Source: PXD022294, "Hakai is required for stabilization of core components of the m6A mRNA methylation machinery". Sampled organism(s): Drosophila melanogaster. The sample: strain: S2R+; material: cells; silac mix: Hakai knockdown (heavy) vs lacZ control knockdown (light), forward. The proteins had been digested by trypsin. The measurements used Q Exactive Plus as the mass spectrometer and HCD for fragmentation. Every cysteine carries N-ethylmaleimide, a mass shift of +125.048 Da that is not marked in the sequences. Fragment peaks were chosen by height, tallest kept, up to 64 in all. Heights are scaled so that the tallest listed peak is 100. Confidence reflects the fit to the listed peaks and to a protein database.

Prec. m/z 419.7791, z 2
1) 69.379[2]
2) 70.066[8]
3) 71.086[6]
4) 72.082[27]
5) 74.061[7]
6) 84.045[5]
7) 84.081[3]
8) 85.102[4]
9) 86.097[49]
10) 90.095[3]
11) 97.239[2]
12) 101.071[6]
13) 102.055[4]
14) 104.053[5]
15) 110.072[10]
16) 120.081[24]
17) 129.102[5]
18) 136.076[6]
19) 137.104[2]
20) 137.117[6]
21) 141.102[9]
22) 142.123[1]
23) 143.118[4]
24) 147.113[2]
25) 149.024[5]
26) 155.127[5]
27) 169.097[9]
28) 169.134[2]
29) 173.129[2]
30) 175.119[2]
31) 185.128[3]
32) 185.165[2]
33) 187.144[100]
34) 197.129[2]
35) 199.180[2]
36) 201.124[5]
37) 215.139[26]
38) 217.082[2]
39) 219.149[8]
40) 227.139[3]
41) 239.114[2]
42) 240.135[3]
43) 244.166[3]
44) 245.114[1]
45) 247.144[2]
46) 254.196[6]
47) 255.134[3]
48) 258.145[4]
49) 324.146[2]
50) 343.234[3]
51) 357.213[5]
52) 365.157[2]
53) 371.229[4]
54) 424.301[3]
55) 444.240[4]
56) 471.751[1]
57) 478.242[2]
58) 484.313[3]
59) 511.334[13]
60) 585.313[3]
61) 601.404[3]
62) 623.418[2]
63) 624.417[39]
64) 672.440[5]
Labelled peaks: 155.127 -> y1 +K[Label:13C(6)15N(2)]; 254.196 -> y2 +V; 424.301 -> y4 +GL; 511.334 -> y5 +S; 624.417 -> y6 +I; 215.139 -> b2 +TI; 137.117 -> y1-18; 197.129 -> b2-18; 74.061 -> a1; 187.144 -> a2; 173.129 -> internal IS-28; 201.124 -> internal IS; 240.135 -> internal ISG-18; 258.145 -> internal ISG; 357.213 -> internal SGLV; 371.229 -> internal IISG; 72.082 -> imm(V); 86.097 -> imm(L/I)
Peptide call: TIISGLVK[Label:13C(6)15N(2)] (99%)
Molecular formula: C32[13C]6H71N7[15N]2O11
Monoisotopic mass: 837.5415 Da
Precursor mass error: +2.6 ppm
Matched intensity: 61%
Backbone bonds with an ion: 5 of 7
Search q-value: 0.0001
Protein's organism: Drosophila melanogaster
Observed mass: 837.544 Da
Order not fixed by the main ion series: T1-I2, G5-L6